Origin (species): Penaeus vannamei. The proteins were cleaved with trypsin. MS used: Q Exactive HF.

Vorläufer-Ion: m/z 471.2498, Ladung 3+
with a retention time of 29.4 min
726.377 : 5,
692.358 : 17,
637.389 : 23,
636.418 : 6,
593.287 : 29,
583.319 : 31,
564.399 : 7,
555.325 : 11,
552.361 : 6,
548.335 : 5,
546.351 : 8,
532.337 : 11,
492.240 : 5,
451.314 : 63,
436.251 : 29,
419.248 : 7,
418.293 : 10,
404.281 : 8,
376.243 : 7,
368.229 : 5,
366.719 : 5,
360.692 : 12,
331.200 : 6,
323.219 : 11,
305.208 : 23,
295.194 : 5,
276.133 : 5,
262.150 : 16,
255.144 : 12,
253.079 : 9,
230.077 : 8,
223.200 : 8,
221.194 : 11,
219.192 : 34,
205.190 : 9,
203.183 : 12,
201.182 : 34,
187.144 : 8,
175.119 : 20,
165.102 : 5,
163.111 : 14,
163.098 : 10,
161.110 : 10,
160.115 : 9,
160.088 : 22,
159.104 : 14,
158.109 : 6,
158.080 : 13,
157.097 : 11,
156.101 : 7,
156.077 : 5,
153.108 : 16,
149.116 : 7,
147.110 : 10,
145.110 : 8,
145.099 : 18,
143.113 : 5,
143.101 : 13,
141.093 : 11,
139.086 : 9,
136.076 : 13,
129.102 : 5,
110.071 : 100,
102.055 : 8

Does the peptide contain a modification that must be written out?
Yes, the peptide carries an iTRAQ 8-plex tag on the N-terminus.

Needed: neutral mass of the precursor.
The calculation (m/z − 1.00728) × 3 returns 1410.728 Da.

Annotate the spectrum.
175.119 y1
262.150 y2
492.240 y4
593.287 y5
692.358 y6
436.251 b1
583.319 b2
360.692 b3(2+)
555.325 a2
102.055 immonium E
110.071 immonium H

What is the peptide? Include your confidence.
{"(itraq8)-MFHVTTESR": 0.99}

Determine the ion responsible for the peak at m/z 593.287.
m/z 593.287 represents y5, namely the last 5 residues (TTESR), charge 1+.

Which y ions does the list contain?
y1, y2, y4, y5 and y6.

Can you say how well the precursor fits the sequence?
We calculate m/z 471.2484, so the error is +3.1 ppm.